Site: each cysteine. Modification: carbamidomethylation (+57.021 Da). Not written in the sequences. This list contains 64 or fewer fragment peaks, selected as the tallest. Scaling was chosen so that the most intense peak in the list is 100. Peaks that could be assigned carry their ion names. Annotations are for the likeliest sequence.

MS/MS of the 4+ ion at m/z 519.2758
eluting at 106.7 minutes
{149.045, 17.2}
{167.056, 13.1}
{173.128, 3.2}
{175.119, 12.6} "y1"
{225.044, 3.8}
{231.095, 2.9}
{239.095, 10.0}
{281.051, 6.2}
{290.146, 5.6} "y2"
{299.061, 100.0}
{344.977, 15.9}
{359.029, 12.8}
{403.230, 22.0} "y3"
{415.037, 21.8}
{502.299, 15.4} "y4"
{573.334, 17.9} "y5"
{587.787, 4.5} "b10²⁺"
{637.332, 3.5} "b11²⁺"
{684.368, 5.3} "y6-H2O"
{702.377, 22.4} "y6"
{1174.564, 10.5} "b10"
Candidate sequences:
* SKLDHYSITEVVEAVLDR [90%]
Theoretical neutral mass: 2073.0742 Da
Error: -0.1 ppm
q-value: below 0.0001
Protein match: ATP-dependent DNA helicase (pcrA, A0AAX1K3J8)
Organism: Streptococcus mutans
Observed mass: 2073.074 Da
Order not shown by the fragments: S1-E10

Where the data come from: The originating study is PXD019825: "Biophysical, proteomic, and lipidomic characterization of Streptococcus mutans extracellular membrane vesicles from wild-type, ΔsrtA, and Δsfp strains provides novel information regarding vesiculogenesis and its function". organism=Streptococcus mutans serotype C. Sample details: material: cytoplasmic membrane; medium: Terleckyj defined medium; genotype: sfp deletion. The sample was digested using trypsin. Spectra from Q Exactive HF.